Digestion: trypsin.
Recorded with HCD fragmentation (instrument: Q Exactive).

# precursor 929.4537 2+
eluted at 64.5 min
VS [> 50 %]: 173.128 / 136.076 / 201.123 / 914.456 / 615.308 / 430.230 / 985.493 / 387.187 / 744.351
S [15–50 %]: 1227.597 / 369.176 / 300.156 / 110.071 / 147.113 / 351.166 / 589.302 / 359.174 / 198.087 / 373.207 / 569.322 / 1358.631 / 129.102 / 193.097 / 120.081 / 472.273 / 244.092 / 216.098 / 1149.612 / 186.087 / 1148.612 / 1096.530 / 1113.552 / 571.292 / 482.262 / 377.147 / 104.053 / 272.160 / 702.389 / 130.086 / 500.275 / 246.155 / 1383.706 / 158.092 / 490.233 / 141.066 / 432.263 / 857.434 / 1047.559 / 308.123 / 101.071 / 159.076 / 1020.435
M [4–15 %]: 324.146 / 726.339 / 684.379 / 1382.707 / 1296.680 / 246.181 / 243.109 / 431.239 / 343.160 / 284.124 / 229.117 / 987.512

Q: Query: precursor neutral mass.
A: 1856.893 Da [(m/z − 1.00728) × 2].

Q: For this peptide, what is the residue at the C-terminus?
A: The residue is lysine (K).

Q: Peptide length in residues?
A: 18 residues.

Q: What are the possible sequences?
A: SIADLMNQAGIEGQGPEK, secure

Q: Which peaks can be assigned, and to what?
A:
101.071,immonium Q
104.053,immonium M
129.102,y1-H2O
130.086,y1-NH3
147.113,y1
158.092,internal GQ-CO
173.128,a2
186.087,internal GQ
201.123,b2
229.117,internal DL
243.109,internal NQ
272.160,b3
284.124,internal GPE
300.156,internal IAD
359.174,internal LMN
369.176,b4-H2O
373.207,y3
387.187,b4
430.230,y4
472.273,a5
482.262,b5-H2O
500.275,b5
615.308,y6
726.339,y7-H2O
744.351,y7
857.434,y8
914.456,y9
985.493,y10
1113.552,y11
1227.597,y12
1358.631,y13

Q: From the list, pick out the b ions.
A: b2, b3, b4 and b5.

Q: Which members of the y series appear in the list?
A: y1, y3, y4, y6, y7, y8, y9, y10, y11, y12 and y13.

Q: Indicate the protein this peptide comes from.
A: Heat shock factor-binding protein 1 (BcDNA:RE36920, Q9VK90), residues 69 to 86.